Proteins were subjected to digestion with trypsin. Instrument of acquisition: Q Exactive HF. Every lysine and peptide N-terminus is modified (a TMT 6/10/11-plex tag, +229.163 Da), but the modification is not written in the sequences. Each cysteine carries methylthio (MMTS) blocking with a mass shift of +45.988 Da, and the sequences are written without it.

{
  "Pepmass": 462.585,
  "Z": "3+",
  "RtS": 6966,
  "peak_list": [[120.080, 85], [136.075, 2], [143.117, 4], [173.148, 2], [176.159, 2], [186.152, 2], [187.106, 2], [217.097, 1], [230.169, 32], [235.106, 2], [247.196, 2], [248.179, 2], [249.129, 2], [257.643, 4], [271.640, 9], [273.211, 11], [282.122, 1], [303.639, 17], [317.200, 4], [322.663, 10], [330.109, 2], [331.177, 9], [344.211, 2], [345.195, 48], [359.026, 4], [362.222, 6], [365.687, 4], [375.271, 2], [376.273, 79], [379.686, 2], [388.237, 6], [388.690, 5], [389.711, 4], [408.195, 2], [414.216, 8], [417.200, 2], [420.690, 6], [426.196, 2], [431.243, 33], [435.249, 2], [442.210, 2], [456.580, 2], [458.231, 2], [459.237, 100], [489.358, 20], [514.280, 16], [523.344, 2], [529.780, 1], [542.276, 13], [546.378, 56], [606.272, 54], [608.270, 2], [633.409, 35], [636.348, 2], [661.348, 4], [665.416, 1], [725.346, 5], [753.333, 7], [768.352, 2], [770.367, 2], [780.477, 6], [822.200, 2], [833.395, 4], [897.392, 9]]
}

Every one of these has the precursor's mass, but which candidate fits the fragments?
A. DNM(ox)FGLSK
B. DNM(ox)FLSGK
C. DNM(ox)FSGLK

It is C, DNM(ox)FSGLK.

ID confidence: high, 99%
Peaks accounted for: 120.080 = imm. F; 217.097 = internal FS-18; 230.169 = cleaved tag; 235.106 = internal FS; 317.200 = a1; 345.195 = b1; 376.273 = y1; 431.243 = a2; 442.210 = b2-17; 456.580 = p-18^3+; 459.237 = b2; 489.358 = y2; 542.276 = b3-64; 546.378 = y3; 606.272 = b3; 633.409 = y4; 725.346 = a4; 753.333 = b4; 780.477 = y5; 833.395 = b6-64; 897.392 = b6